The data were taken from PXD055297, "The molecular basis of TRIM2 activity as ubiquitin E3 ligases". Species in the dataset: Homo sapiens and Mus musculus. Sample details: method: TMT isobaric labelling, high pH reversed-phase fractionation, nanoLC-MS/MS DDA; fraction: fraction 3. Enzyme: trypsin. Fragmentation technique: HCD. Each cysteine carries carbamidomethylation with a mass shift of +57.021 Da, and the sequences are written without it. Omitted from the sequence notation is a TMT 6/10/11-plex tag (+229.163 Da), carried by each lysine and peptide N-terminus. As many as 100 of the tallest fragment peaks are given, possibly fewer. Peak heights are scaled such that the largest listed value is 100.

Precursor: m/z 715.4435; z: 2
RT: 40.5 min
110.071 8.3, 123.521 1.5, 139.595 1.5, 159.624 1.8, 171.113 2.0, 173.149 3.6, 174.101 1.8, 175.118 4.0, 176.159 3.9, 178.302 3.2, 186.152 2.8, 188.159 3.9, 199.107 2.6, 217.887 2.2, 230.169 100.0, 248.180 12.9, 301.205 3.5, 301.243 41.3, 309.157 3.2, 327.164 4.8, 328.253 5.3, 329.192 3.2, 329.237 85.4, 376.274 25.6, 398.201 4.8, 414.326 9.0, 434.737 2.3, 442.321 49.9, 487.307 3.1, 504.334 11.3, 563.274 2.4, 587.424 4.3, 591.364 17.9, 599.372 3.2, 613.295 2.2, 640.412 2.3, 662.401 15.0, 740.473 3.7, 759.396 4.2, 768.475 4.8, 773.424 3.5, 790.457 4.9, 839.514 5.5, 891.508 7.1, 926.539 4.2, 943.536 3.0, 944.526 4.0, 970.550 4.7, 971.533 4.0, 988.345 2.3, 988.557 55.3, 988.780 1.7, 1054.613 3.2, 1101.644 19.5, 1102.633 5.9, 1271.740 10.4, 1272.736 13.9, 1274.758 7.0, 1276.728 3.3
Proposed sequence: VLPTQASQK - high
Modifications: only the fixed ones | Molecular formula: C58[13C]8H114N14[15N]2O18 | Theoretical neutral mass: 1428.8706 Da | Share of listed intensity explained: 78% | Backbone bonds with an ion: 8 of 8 | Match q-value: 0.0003 | Precursor neutral mass: 1428.872 Da | Termini: one end was not made by the enzyme | Residues the ladder does not order: none
Marked peaks:
ion	m/z
internal PT-CO	171.113
internal PT	199.107
intact tag	230.169
a(1)	301.243
internal PTQ	327.164
b(1)	329.237
y(1)	376.274
internal PTQA	398.201
a(2)	414.326
b(2)	442.321
y(2)-NH3	487.307
y(2)	504.334
y(3)	591.364
internal PTQASQ	613.295
b(4)	640.412
y(4)	662.401
b(5)	768.475
y(5)-NH3	773.424
y(5)	790.457
b(6)	839.514
y(6)	891.508
b(7)	926.539
y(7)-H2O	970.550
y(7)-NH3	971.533
y(7)	988.557
b(8)	1054.613
y(8)	1101.644